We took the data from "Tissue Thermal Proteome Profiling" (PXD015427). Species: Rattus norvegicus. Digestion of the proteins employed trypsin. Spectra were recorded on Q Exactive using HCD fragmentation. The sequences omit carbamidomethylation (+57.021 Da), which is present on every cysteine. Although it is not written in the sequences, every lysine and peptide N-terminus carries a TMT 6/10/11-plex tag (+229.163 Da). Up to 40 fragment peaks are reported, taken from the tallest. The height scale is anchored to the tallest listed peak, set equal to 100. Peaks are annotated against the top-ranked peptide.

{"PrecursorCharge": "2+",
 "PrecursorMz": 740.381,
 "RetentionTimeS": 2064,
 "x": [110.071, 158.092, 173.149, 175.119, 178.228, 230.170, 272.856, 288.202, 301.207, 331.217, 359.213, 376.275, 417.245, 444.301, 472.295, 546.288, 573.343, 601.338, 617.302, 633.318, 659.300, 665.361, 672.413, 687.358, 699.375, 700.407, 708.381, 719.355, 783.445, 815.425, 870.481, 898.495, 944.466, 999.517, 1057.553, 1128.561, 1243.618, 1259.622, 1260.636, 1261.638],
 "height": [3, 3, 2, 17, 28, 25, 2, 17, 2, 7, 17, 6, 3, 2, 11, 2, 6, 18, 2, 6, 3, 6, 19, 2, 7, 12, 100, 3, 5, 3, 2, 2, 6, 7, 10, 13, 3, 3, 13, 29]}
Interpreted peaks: 175.119 = y1 +R, 288.202 = y2 +L, 417.245 = y3 +E, 546.288 = y4 +E, 633.318 = y5 +S, 359.213 = b1 +E, 472.295 = b2 +I, 601.338 = b3 +E, 700.407 = b4 +V, 158.092 = y1-NH3, 815.425 = y7-CH4SO, 944.466 = y8-CH4SO, 1057.553 = y9-CH4SO, 783.445 = b5-CH4SO, 870.481 = b6-CH4SO, 999.517 = b7-CH4SO, 1128.561 = b8-CH4SO, 331.217 = a1, 444.301 = a2, 573.343 = a3, 672.413 = a4, 708.381 = prec-CH4SO++, 230.170 = cleaved tag
Potential peptides:
1. EIEVM(ox)SEELR, confident
PTMs: oxidation on M5 | Molecular formula: C59[13C]4H107N14[15N]O23S | Monoisotopic mass: 1478.7490 Da | Matched intensity: 73% | Backbone bonds with an ion: 9 of 9 | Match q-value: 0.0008 | From protein: CAP-GLY domain containing linker protein 1 (Clip1, A0A8I5ZNR1) | Protein positions: 1083-1092 | Protein's organism: Rattus norvegicus | Residues the ladder does not order: none